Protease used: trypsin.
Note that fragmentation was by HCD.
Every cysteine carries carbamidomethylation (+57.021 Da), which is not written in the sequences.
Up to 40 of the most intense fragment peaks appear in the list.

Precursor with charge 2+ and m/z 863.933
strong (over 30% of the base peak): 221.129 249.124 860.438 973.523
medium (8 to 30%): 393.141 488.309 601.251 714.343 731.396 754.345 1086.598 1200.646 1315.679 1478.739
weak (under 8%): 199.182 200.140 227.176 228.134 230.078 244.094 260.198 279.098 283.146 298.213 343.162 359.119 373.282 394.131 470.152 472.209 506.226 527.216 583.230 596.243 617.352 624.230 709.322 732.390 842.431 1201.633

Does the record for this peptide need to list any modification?
No modifications to list.

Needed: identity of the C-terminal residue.
Lysine (K).

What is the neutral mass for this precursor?
The value is 1725.851 Da, the product of (m/z − 1.00728) and 2.

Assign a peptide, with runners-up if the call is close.
TFYDNILENEDLLK - 99%

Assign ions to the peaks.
[(260.198, "y2"), (373.282, "y3"), (488.309, "y4"), (617.352, "y5"), (731.396, "y6"), (860.438, "y7"), (973.523, "y8"), (1086.598, "y9"), (1200.646, "y10"), (1315.679, "y11"), (1478.739, "y12"), (249.124, "b2"), (527.216, "b4"), (754.345, "b6"), (842.431, "y7-H2O"), (624.230, "b5-NH3"), (221.129, "a2"), (199.182, "int(IL-CO)"), (200.140, "int(NI-CO)"), (227.176, "int(IL)"), (228.134, "int(NI)"), (230.078, "int(DN)"), (244.094, "int(EN)"), (279.098, "int(YD)"), (343.162, "int(DNI)"), (359.119, "int(NED)"), (393.141, "int(YDN)"), (506.226, "int(YDNI)")]

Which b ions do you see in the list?
b2, b4 and b6.

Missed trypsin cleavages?
Zero.

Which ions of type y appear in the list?
y2, y3, y4, y5, y6, y7, y8, y9, y10, y11 and y12.

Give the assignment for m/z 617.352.
m/z 617.352 represents y5, namely the last 5 residues (EDLLK), charge 1+.